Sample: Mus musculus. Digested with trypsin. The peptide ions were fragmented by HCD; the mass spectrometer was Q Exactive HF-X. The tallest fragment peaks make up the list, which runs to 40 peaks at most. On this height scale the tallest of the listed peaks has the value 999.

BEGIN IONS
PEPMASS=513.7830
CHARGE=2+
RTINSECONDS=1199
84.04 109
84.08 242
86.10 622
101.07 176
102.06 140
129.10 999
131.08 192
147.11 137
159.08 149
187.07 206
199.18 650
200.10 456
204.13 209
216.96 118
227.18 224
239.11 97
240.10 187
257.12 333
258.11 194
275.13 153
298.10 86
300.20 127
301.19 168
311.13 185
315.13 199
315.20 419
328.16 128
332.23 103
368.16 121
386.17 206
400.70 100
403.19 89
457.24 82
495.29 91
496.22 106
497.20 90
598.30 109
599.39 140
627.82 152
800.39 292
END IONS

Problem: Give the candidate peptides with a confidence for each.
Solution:
1) ILTTGHEAGK | 99%

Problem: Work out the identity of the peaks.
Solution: 129.10 -> y1-H2O | 199.18 -> a2 | 86.10 -> L/I immonium | 800.39 -> y8 | 84.08 -> K-NH3 immonium | 227.18 -> b2 | 204.13 -> y2 | 258.11 -> EAG internal | 240.10 -> EAG-H2O internal | 102.06 -> E immonium | 147.11 -> y1 | 598.30 -> y6 | 84.04 -> E-H2O immonium | 400.70 -> y8++ | 457.24 -> y9++